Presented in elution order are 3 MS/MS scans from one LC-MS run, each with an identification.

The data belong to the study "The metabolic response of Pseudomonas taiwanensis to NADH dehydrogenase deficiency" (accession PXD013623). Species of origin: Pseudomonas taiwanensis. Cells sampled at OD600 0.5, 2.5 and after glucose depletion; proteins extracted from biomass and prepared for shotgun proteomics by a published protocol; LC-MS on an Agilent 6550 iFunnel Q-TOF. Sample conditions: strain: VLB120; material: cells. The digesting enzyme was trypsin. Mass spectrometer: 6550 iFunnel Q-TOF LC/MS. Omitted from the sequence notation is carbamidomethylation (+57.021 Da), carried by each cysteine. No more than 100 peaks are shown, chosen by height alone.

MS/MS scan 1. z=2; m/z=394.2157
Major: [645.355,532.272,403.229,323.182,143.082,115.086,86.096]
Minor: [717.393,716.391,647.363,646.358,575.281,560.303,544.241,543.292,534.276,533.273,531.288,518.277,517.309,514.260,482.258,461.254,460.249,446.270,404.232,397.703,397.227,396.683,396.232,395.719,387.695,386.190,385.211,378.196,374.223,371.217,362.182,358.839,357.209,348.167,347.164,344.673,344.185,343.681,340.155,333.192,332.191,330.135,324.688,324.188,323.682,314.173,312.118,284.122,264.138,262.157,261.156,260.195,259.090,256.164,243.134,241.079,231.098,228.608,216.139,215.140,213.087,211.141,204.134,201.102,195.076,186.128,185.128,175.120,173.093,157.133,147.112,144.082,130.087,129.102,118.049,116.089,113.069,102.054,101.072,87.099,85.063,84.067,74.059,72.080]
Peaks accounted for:
- L/I immonium, 86.096
- L/I immonium iso1, 87.099
- E immonium, 102.054
- a2, 115.086
- a2 iso1, 116.089
- y1-H2O, 129.102
- y1-NH3, 130.087
- b2, 143.082
- y1, 147.112
- int(AI-CO), 157.133
- int(AI), 185.128
- y2, 204.134
- int(IE-CO), 215.140
- int(IE), 243.134
- b3, 256.164
- y3, 261.156
- y3 iso1, 262.157
- y7-H2O++, 314.173
- y7++, 323.182
- y7++ iso1, 323.682
- y4, 332.191
- y4 iso1, 333.192
- b4, 385.211
- y5, 403.229
- y5 iso1, 404.232
- y6-H2O, 514.260
- y6, 532.272
- y6 iso1, 533.273
- y6 iso2, 534.276
- y7, 645.355
- y7 iso1, 646.358
- y7 iso2, 647.363
- y8, 716.391
- y8 iso1, 717.393
Putative peptide: AAIEAAGGK 0.99
Modifications: none; Protein's organism: Pseudomonas taiwanensis

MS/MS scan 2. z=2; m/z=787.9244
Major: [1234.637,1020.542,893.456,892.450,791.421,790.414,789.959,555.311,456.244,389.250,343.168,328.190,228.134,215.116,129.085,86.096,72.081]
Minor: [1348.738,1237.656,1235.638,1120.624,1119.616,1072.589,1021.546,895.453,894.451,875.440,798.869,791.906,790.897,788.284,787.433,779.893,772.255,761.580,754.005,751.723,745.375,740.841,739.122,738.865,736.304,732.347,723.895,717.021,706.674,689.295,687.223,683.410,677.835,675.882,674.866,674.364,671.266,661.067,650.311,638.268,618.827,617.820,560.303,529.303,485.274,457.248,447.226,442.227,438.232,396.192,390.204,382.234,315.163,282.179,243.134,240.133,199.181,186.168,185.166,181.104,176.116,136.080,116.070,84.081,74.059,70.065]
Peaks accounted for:
- P immonium, 70.065
- V immonium, 72.081
- T immonium, 74.059
- K-NH3 immonium, 84.081
- L/I immonium, 86.096
- b3, 228.134
- y3, 389.250
- b5-H2O, 438.232
- b5, 456.244
- b5 iso1, 457.248
- b6, 555.311
- y9++, 560.303
- y10++, 617.820
- y5-NH3, 650.311
- y11++, 674.364
- y11++ iso1, 674.866
- b7, 683.410
- y12++, 723.895
- y7, 892.450
- y7 iso1, 893.456
- y8, 1020.542
- y8 iso1, 1021.546
- y9, 1119.616
- y9 iso1, 1120.624
- y10, 1234.637
- y10 iso1, 1235.638
Putative peptide: GAVIDVKPQYDITR 0.99
Modifications: none

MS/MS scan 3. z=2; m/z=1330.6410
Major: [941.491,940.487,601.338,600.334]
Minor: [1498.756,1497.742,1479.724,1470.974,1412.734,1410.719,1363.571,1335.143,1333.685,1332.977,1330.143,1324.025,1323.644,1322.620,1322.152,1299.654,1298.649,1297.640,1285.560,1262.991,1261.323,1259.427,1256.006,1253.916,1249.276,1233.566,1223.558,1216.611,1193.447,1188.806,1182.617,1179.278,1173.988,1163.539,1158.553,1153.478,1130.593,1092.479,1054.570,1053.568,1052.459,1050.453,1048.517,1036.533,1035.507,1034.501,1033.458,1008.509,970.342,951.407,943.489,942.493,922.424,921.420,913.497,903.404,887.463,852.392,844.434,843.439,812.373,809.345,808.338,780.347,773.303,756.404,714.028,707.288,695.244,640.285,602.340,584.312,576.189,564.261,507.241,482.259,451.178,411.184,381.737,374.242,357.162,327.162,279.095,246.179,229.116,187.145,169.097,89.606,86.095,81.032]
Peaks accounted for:
- L/I immonium, 86.095
- a2, 187.145
- int(LD), 229.116
- y2, 246.179
- int(DY), 279.095
- y3, 374.242
- int(TDYA), 451.178
- b5, 564.261
- y5, 600.334
- y5 iso1, 601.338
- y5 iso2, 602.340
- b7, 808.338
- b7 iso1, 809.345
- y7, 843.439
- b8-H2O, 903.404
- b8, 921.420
- b8 iso1, 922.424
- y8, 940.487
- y8 iso1, 941.491
- y8 iso2, 942.493
- y8 iso3, 943.489
- b9, 1034.501
- b9 iso1, 1035.507
- y9-NH3, 1036.533
- y9, 1053.568
- y9 iso1, 1054.570
- b10, 1163.539
- y10, 1182.617
- y11, 1297.640
- y11 iso1, 1298.649
- y11 iso2, 1299.654
- precursor-NH3++, 1322.152
- y12, 1410.719
- y13-H2O, 1479.724
- y13, 1497.742
Putative peptide: ITDYADELLESLDELPGWPEQVK 0.99
Modifications: none; Protein's organism: Pseudomonas taiwanensis